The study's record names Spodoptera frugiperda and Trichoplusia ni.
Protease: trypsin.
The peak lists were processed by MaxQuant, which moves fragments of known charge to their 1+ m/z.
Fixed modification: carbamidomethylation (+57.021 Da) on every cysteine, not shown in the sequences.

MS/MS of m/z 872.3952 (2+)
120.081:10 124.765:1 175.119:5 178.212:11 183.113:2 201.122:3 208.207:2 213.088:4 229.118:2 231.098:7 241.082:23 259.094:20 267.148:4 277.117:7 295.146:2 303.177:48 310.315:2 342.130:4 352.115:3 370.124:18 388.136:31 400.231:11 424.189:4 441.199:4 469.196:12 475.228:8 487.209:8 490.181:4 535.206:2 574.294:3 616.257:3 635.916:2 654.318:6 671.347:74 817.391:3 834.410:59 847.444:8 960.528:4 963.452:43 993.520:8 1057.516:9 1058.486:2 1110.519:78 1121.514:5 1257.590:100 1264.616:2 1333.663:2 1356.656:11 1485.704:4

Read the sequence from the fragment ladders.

The neutral mass is 1742.776 Da for the 2+ precursor at m/z 872.3952.

y series, C-terminal residue first, counted from water plus a proton (19.018):
y1 175.119: +156.101 = R
y2 303.177: +128.058 = Q
y4 475.228: +172.051 = a gap that could be D + G
y5 574.294: +99.066 = V
y6 671.347: +97.053 = P
y7 834.410: +163.063 = Y
y8 963.452: +129.042 = E
y9 1110.519: +147.067 = F
y10 1257.590: +147.071 = F
y11 1356.656: +99.066 = V
y12 1485.704: +129.048 = E
Last y ion to whole peptide (MH+): 258.08 = possibly E + E

b fragments, read from the N-terminus, starting with one proton (1.007):
b2 259.094: +258.087 = possibly E + E
b3 388.136: +129.042 = E
b4 487.209: +99.073 = V

Putting the steps together: [258.087]EVFFEYPV[172.051]QR. This is not a full sequence.

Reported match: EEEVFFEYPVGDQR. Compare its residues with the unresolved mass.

Gap 258.087 -> EE (258.085)
Gap 172.051 -> GD (172.048)
The peptide's calculated mass is 1742.779 Da.

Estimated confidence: 0.99
Ions assigned: imm F (120.08), y1 (175.12), internal EV-CO (201.12), internal EV (229.12), a2 (231.10), b2-H2O (241.08), b2 (259.09), internal FF-CO (267.15), internal FE (277.12), internal FF (295.15), y2 (303.18), b3-H2O (370.12), b3 (388.14), internal FFE (424.19), b4-H2O (469.20), y4 (475.23), b4 (487.21), y5 (574.29), b5-H2O (616.26), y6-NH3 (654.32), y6 (671.35), y7-NH3 (817.39), y7 (834.41), y8 (963.45), y9 (1110.52), y10 (1257.59), y11 (1356.66), y12 (1485.70)